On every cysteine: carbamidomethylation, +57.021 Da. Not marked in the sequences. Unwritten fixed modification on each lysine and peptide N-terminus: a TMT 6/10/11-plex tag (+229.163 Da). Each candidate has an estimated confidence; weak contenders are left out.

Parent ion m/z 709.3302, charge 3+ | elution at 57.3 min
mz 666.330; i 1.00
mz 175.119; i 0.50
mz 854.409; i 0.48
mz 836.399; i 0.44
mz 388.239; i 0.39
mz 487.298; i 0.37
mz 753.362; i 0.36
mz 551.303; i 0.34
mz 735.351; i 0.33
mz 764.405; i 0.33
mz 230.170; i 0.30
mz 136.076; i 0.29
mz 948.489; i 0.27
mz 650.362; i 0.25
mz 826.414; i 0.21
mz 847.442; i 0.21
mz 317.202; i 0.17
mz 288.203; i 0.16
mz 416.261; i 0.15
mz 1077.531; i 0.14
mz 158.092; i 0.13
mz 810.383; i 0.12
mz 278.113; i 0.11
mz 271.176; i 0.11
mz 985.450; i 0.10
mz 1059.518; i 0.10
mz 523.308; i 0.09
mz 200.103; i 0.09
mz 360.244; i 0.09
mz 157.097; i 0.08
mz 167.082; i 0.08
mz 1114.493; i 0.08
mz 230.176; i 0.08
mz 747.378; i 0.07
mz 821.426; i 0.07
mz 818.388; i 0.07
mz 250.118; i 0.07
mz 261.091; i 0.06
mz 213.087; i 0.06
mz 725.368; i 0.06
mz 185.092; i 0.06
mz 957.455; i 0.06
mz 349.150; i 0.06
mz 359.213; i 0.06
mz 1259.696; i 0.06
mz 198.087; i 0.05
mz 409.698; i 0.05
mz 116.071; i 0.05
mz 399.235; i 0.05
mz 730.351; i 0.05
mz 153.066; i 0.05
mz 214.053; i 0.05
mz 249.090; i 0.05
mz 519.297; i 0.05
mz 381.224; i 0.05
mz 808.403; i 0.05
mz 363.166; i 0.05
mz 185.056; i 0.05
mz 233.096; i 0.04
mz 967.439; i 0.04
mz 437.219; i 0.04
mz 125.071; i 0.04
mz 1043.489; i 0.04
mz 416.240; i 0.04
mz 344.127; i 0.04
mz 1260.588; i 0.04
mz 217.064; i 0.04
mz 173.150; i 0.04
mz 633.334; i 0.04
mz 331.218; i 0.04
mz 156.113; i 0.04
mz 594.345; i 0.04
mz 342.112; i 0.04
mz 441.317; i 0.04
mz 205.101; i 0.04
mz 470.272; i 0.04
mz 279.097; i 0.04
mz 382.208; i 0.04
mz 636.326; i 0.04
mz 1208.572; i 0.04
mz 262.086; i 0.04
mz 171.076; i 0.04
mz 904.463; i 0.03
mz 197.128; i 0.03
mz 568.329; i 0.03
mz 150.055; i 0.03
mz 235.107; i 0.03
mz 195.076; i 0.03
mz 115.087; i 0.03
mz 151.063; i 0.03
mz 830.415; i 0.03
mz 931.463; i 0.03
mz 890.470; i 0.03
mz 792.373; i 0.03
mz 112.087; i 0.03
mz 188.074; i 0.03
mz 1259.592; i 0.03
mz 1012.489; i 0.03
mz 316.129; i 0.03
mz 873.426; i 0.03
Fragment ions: b4 = 666.330; y1 = 175.119; b6 = 854.409; b6-18 = 836.399; b2 = 388.239; y4 = 487.298; b5 = 753.362; b3 = 551.303; b5-18 = 735.351; y6 = 764.405; tag ion = 230.170; imm(Y) = 136.076; y8-64 = 948.489; y5 = 650.362; a6 = 826.414; y7-64 = 847.442; b1 = 317.202; y2 = 288.203; y3 = 416.261; y9-64 = 1077.531; y1-17 = 158.092; internal NY = 278.113; y2-17 = 271.176; b7 = 985.450; a3 = 523.308; internal AQ = 200.103; a2 = 360.244; b8 = 1114.493; y6-17 = 747.378; internal NY-28 = 250.118; internal ME = 261.091; a5 = 725.368; a7 = 957.455; internal NYA = 349.150; y3-17 = 399.235; internal TM(+15.99) = 249.090; internal YAQ = 363.166; internal TM = 233.096; b7-18 = 967.439; y5-17 = 633.334; internal TM-28 = 205.101; y4-17 = 470.272; internal YD = 279.097; y10-64 = 1208.572; internal M(+15.99)N = 262.086; internal AY = 235.107; imm(R-17) = 112.087; y8 = 1012.489
Peptide call: SAYDSTMETM(+15.99)NYAQIR (99%)
Mods: oxidation on M10
Precursor mass error: +1.4 ppm
Bond coverage: 14 of 15
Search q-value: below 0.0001
Protein: ATP-citrate synthase (ACLY, P53396)
Taxon: Homo sapiens
Residues whose order the peaks leave open: T9-M10

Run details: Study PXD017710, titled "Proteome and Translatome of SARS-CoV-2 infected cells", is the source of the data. The sample is from Homo sapiens. Experimental condition: run type: fraction series; material: cells; fraction: 3. The enzyme used for digestion was trypsin. The spectra come from Q Exactive HF, and fragmentation was by HCD.